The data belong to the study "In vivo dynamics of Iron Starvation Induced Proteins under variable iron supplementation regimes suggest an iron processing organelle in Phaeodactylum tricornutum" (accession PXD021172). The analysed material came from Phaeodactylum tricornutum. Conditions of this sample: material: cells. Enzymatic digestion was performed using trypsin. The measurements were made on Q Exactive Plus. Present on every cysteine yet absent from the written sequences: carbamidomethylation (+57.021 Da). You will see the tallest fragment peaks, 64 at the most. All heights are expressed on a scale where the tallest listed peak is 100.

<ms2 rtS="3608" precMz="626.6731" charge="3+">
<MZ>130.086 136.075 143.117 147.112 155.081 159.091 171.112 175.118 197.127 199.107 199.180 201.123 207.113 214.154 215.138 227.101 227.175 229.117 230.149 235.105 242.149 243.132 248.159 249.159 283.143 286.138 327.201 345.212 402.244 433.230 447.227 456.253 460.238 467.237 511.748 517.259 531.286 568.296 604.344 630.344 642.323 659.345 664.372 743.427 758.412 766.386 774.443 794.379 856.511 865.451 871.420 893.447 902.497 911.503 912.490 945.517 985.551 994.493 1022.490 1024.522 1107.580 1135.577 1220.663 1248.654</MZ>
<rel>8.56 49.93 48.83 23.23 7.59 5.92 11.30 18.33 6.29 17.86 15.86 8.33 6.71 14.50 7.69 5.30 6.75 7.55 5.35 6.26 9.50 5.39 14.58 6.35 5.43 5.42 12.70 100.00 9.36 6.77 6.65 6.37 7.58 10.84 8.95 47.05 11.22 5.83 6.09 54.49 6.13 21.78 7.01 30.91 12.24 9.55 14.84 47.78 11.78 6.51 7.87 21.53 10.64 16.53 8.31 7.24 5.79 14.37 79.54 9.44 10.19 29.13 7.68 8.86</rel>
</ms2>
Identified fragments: [(130.086, "y1-NH3"), (136.075, "imm Y"), (143.117, "internal-LG-CO"), (147.112, "y1"), (171.112, "internal-LG"), (199.107, "internal-PT"), (199.180, "internal-LL-CO"), (201.123, "internal-EV-CO"), (215.138, "internal-EL-CO"), (227.175, "internal-LL"), (229.117, "internal-EV"), (230.149, "y2-H2O"), (243.132, "internal-EL"), (248.159, "y2"), (283.143, "a2"), (286.138, "internal-LGD"), (327.201, "y3-H2O"), (345.212, "y3"), (447.227, "b7²⁺"), (460.238, "y4"), (467.237, "b3"), (511.748, "b8²⁺"), (517.259, "y5"), (568.296, "b9²⁺"), (630.344, "y6"), (743.427, "y7"), (766.386, "a6"), (794.379, "b6"), (856.511, "y8"), (865.451, "a7"), (893.447, "b7"), (985.551, "y9"), (994.493, "a8"), (1022.490, "b8"), (1107.580, "a9"), (1135.577, "b9"), (1220.663, "a10"), (1248.654, "b10")]
Putative IDs: {"YFRPTEVELLLGDPTK": "99%"}
Molecular formula: C87H136N20O26; Monoisotopic mass: 1876.9935 Da; Error: +2.1 ppm; Bond coverage: 11 of 15; Species: Phaeodactylum tricornutum; Order not fixed by the main ion series: Y1-R3, P4-E6